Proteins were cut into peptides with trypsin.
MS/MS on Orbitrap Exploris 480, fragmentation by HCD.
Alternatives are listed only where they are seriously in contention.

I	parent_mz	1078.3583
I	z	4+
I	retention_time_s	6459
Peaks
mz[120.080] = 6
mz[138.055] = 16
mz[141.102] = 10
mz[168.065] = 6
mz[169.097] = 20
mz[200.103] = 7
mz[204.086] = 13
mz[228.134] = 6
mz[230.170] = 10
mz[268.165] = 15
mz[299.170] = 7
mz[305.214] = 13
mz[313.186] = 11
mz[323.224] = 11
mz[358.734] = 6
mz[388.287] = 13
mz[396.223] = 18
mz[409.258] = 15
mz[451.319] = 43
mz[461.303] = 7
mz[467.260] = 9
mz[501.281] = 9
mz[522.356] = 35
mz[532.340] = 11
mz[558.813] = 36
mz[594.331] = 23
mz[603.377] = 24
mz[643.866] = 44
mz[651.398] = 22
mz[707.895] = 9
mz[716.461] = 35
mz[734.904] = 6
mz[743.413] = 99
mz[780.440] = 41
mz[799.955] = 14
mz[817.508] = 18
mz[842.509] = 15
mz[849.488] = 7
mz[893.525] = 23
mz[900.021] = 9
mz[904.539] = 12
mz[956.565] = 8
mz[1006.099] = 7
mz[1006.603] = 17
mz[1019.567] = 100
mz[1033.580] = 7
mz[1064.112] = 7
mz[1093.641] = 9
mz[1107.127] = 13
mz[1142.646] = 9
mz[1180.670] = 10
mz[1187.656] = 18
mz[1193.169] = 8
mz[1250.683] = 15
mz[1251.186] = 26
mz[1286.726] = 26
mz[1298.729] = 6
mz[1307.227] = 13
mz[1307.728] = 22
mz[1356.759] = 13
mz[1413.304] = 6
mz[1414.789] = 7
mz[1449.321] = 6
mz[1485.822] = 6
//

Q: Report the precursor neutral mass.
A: Take the m/z, subtract 1.00728, multiply what remains by 4, and you get 4309.404 Da.

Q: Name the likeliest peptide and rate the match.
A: [TMTpro]-GVAALTSDPAVQAIVLDTASDVLDK[TMTpro]ASSLIEEAK[TMTpro]
Est. probability: 0.99
Runners-up: none

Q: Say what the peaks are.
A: 451.32 y_1+, 522.36 y_2+, 651.40 y_3+, 780.44 y_4+, 893.53 y_5+, 1006.60 y_6+, 1093.64 y_7+, 1180.67 y_8+, 842.51 y_10++, 900.02 y_11++, 956.57 y_12++, 1006.10 y_13++, 1107.13 y_15++, 1142.65 y_16++, 1193.17 y_17++, 1250.68 y_18++, 1307.23 y_19++, 1356.76 y_20++, 1413.30 y_21++, 461.30 b_2+, 532.34 b_3+, 603.38 b_4+, 716.46 b_5+, 817.51 b_6+, 904.54 b_7+, 1019.57 b_8+, 1187.66 b_10+, 1286.73 b_11+, 1414.79 b_12+, 1485.82 b_13+, 141.10 int(PA-CO), 169.10 int(PA), 200.10 int(QA), 228.13 int(VQ), 268.17 int(PAV), 299.17 int(AVQ), 313.19 int(QAI), 396.22 int(PAVQ), 467.26 int(PAVQA), 305.21 tag ion, 1251.19 y_18++ iso1, 1307.73 y_19++ iso1

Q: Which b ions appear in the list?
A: b2, b3, b4, b5, b6, b7, b8, b10, b11, b12 and b13.

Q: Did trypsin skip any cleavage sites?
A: 1 left uncut: after K25.